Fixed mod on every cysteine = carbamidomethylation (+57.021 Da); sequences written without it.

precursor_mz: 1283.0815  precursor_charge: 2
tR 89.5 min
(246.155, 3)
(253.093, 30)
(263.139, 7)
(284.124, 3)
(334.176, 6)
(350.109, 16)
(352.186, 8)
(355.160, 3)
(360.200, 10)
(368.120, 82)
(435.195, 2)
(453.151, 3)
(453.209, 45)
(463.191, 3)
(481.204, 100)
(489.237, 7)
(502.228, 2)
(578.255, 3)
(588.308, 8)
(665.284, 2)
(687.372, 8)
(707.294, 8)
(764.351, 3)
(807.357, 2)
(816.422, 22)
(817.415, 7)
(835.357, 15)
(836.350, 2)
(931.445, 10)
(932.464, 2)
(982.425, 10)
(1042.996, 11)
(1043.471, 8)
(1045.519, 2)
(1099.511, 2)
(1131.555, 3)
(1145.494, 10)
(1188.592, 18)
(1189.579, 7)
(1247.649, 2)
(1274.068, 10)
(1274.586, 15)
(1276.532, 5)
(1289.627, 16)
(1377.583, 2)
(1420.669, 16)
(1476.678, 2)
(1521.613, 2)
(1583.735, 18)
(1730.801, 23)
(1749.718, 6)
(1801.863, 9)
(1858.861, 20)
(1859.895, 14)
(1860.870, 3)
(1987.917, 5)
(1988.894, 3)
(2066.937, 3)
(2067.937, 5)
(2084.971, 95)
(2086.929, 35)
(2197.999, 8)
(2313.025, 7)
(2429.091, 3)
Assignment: HDDIPEGAFYMTGSIDEVVENAR
Est. probability: 99%
Chemical formula: C110H165N29O40S
Bonds covered: 20 of 22
Neutral mass: 2564.148 Da
Residues the ladder does not order: H1-D2, A22-R23
Ion assignments: y2 246.155, b2 253.093, int. PEG 284.124, b3-H2O 350.109, int. PEGA 355.160, y3 360.200, b3 368.120, a4 453.209, b4-H2O 463.191, b4 481.204, y4 489.237, int. PEGAF 502.228, b5 578.255, y5 588.308, y6 687.372, b6 707.294, a8 807.357, y7 816.422, b8 835.357, y8 931.445, b9 982.425, y19++ 1042.996, y20++ 1099.511, y10 1131.555, b10 1145.494, y11 1188.592, parent-H2O++ 1274.068, parent-NH3++ 1274.586, b11 1276.532, y12 1289.627, b12 1377.583, y13 1420.669, b14 1521.613, y14 1583.735, y15 1730.801, b16 1749.718, y16 1801.863, y17 1858.861, y18 1987.917, y19-H2O 2066.937, y19-NH3 2067.937, y19 2084.971, y21 2313.025

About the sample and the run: Species sampled: Myxococcus xanthus DK 1622. For digestion, trypsin was used. Data acquired on Q Exactive.